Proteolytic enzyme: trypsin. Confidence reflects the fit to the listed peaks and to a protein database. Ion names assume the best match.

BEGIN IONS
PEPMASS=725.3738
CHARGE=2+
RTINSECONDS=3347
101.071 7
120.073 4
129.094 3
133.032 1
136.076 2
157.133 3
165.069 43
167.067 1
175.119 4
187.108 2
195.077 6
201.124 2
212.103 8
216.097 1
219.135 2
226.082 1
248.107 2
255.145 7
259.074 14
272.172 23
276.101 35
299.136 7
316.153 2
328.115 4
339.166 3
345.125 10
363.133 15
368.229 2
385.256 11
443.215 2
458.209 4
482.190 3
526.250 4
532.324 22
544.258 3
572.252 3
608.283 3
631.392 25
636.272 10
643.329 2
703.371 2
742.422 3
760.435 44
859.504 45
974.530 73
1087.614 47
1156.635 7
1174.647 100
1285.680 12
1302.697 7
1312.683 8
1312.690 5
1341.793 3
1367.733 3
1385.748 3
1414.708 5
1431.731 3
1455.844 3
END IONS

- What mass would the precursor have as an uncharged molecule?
  Subtract 1.00728 from the m/z and multiply the result by 2: 1448.733 Da.

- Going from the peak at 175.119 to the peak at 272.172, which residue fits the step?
  A gap of 97.053 fits proline (P), residue mass 97.053.

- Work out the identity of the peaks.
  1174.647 = y10; 974.530 = y8; 1087.614 = y9; 859.504 = y7; 760.435 = y6; 276.101 = b2; 631.392 = y5; 272.172 = y2; 532.324 = y4; 363.133 = b3; 259.074 = b2-NH3; 1285.680 = y11-NH3; 385.256 = y3; 345.125 = b3-H2O; 212.103 = b2-CH4SO; 255.145 = y2-NH3; 1156.635 = y10-H2O; 101.071 = Imm-Q; 1302.697 = y11; 299.136 = b3-CH4SO; 175.119 = y1; 458.209 = b4-H2O; 742.422 = y6-H2O; 443.215 = int(DVEV); 316.153 = int(SLD); 248.107 = a2; 368.229 = y3-NH3; 201.124 = int(SL); 216.097 = int(QS)

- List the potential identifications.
  M[Oxidation]QSLDVEVFLPR
Certainty: high

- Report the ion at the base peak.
  What appears at m/z 1174.647 is y10, namely the last 10 residues (SLDVEVFLPR), charge 1+.

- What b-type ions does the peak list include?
  b2 and b3.